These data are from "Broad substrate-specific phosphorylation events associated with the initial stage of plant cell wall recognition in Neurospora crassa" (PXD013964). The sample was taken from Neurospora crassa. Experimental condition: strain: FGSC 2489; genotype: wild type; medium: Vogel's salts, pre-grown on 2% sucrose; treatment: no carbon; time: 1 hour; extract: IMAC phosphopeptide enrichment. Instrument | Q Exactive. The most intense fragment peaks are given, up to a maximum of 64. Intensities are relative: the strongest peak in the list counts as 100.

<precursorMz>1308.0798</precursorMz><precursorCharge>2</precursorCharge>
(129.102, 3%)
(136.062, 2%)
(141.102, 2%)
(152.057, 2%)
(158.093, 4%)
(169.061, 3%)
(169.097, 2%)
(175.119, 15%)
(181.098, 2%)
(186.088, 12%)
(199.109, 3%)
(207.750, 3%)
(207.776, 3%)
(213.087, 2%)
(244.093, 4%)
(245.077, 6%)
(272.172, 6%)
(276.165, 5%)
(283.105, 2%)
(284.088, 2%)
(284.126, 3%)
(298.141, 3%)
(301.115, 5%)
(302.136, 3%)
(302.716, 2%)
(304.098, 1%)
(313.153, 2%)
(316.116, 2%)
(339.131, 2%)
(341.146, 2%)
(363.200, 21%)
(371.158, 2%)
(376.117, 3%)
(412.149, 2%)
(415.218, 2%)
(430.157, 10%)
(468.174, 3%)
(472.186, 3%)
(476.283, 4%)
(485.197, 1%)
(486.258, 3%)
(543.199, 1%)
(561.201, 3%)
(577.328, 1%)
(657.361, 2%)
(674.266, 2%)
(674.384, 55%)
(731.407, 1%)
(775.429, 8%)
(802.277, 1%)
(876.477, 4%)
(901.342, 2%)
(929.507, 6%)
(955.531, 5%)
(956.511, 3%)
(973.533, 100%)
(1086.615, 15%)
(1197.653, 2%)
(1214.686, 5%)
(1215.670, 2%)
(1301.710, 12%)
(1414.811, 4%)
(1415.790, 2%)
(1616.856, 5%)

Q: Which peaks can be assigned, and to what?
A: y1 175.119, y2 276.165, y3 363.200, y4 476.283, y5 577.328, y6 674.384, y7 775.429, y8 876.477, y9 973.533, y10 1086.615, y11 1214.686, y12 1301.710, y15 1616.856, b2 186.088, b3 301.115, b4 430.157, b5 561.201, y6-17 657.361, y9-18 955.531, y9-17 956.511, y11-17 1197.653, b2-17 169.061, b3-18 283.105, b3-17 284.088, b4-18 412.149, b8-98 802.277, b9-98 901.342, a2 158.093, internal-PT-18 181.098, internal-PT 199.109, internal-DE 245.077, internal-VSD-18 284.126, internal-VSD 302.136, internal-MGD 304.098, internal-ADE 316.116, internal-DEM 376.117, internal-VSDL 415.218, y11 M+1 1215.670

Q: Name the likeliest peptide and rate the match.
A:
1. NADEMGDS[Phospho]VSDLSQLPTTPTISTR - fairly confident

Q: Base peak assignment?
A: m/z 973.533 is identified as y9, representing the last 9 residues (PTTPTISTR), charge 1+.

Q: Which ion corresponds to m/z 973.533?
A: The ion at m/z 973.533 is y9, corresponding to the last 9 residues (PTTPTISTR), charge 1+.